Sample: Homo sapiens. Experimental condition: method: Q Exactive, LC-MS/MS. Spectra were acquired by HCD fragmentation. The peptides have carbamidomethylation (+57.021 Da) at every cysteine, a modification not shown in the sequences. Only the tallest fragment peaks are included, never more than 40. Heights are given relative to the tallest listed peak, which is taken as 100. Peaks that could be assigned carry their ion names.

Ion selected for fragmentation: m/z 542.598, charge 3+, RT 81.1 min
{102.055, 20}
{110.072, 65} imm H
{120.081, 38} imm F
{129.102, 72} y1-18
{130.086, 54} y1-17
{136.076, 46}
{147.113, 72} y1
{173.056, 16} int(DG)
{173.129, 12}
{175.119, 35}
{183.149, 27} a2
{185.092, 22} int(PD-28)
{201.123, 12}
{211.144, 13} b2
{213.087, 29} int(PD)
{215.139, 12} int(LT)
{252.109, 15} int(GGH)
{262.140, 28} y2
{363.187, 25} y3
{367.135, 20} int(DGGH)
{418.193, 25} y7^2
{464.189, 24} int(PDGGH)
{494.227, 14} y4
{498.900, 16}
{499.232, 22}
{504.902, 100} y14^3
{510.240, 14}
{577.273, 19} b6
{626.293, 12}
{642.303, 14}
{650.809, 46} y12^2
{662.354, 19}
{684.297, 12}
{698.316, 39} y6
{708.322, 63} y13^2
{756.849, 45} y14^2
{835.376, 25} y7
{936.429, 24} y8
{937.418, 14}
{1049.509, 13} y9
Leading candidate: LPDGGHLTHGFMTDK, firm, 99%
Mods: none
Chemical formula: C71H108N20O22S
Theoretical neutral mass: 1624.7668 Da
Intensity explained: 79%
Backbone bonds with an ion: 11 of 14
Residues the ladder does not order: G4-H6, G10-F11